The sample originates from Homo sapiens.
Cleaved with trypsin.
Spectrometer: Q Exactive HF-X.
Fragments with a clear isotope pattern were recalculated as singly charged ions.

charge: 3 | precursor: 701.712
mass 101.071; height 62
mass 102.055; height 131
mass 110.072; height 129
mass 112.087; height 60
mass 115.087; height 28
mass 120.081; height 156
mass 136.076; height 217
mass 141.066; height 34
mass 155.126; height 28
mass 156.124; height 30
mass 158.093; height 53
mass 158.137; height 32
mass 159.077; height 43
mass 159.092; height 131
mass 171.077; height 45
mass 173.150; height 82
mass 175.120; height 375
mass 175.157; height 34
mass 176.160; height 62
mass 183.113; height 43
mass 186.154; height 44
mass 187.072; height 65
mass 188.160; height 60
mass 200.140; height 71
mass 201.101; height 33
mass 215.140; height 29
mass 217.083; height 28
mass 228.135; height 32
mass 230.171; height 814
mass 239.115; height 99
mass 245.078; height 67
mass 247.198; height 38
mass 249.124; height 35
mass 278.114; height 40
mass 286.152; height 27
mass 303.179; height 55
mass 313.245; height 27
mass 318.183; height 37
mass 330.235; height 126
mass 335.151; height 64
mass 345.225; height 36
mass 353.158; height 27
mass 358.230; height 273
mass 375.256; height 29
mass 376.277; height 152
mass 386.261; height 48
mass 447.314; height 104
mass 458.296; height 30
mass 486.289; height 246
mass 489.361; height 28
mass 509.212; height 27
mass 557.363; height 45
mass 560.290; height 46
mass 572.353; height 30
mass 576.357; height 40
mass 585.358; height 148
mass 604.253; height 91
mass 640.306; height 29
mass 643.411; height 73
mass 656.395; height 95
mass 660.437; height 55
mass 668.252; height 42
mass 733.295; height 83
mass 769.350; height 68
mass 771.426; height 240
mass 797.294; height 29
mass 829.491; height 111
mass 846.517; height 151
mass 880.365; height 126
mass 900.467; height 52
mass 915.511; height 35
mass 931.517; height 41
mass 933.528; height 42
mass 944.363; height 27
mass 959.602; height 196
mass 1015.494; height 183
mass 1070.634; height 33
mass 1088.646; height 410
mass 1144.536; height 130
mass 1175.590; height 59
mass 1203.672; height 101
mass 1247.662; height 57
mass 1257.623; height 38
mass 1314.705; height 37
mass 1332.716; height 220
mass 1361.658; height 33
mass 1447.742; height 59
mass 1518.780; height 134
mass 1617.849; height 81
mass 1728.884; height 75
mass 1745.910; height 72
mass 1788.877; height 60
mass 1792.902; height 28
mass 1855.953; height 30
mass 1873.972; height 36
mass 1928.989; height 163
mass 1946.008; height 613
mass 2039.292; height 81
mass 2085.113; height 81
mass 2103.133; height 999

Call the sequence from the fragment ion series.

At charge 3+, a precursor m/z of 701.712 gives a neutral mass of 2102.114 Da.

y series, C-terminal residue first, counted from water plus a proton (19.018):
y1 175.120: +156.102 = R
y2 303.179: +128.059 = Q
y3 660.437: +357.258 = K(+229.16)
y4 846.517: +186.080 = W
y5 959.602: +113.085 = L/I
y6 1088.646: +129.044 = E
y7 1203.672: +115.026 = D
y8 1332.716: +129.044 = E
y9 1447.742: +115.026 = D
y10 1518.780: +71.038 = A
y11 1617.849: +99.069 = V
y12 1745.910: +128.061 = Q
Delta (MH+ - last y): 357.21 = Q with the terminal +229.16

b ions: N-terminus first, starting mass one proton (1.007):
b1 358.230: +357.223 = Q with the terminal +229.16
b2 486.289: +128.059 = Q
b3 585.358: +99.069 = V
b4 656.395: +71.037 = A
b5 771.426: +115.031 = D
b6 900.467: +129.041 = E
b7 1015.494: +115.027 = D
b8 1144.536: +129.042 = E
b9 1257.623: +113.087 = L/I

Spectrum assigned to [TMT6plex]-QQVADEDEIWK[TMT6plex]QR (calc. 2102.116 Da). The ladders do not distinguish L from I.

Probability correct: 0.99
Explained peaks:
m/z 175.120: y_1
m/z 303.179: y_2
m/z 660.437: y_3
m/z 846.517: y_4
m/z 959.602: y_5
m/z 1088.646: y_6
m/z 1203.672: y_7
m/z 1332.716: y_8
m/z 1447.742: y_9
m/z 1518.780: y_10
m/z 1617.849: y_11
m/z 1745.910: y_12
m/z 358.230: b_1
m/z 486.289: b_2
m/z 585.358: b_3
m/z 656.395: b_4
m/z 771.426: b_5
m/z 900.467: b_6
m/z 1015.494: b_7
m/z 1144.536: b_8
m/z 1257.623: b_9
m/z 158.093: y_1-17
m/z 286.152: y_2-17
m/z 643.411: y_3-17
m/z 829.491: y_4-17
m/z 1070.634: y_6-18
m/z 1314.705: y_8-18
m/z 1728.884: y_12-17
m/z 330.235: a_1
m/z 458.296: a_2
m/z 557.363: a_3
m/z 2103.133: prec
m/z 159.077: internal-AD-28
m/z 187.072: internal-AD
m/z 200.140: internal-QV-28
m/z 217.083: internal-DE-28
m/z 228.135: internal-QV
m/z 245.078: internal-DE
m/z 101.071: Q immonium
m/z 102.055: E immonium
m/z 112.087: R-17 immonium
m/z 159.092: W immonium
m/z 230.171: whole tag